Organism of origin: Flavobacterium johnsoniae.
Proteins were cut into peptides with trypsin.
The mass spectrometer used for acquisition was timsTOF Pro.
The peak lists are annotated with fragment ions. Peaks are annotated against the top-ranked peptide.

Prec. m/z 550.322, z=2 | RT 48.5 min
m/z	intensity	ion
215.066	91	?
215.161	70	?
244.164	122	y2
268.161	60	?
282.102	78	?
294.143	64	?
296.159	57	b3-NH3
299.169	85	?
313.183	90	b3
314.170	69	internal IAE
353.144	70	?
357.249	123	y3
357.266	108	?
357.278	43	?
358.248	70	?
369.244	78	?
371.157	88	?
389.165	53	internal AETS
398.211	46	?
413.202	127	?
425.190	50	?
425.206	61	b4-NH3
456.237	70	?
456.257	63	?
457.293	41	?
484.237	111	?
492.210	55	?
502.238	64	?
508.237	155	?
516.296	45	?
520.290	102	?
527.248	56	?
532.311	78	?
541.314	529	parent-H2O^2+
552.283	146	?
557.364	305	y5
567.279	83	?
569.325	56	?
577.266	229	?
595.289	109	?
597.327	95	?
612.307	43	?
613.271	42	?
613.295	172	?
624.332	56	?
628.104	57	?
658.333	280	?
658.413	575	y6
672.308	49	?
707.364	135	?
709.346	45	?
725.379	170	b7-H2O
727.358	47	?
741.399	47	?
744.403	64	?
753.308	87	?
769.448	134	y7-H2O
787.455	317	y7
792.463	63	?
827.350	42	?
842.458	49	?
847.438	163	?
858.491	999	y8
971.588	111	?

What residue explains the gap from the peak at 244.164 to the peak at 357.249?
Difference 113.085, in line with leucine or isoleucine (L/I) (residue mass 113.084).

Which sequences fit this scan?
1. QIAETSILPK (99%)

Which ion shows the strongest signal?
Peak at m/z 858.491, assigned y8: the last 8 residues (AETSILPK), charge 1+.

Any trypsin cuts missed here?
It has none.

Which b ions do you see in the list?
b3.

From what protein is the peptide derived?
6-phosphogluconolactonase (SAMN05444388_105195, A0A1M5P155), residues 252 to 261.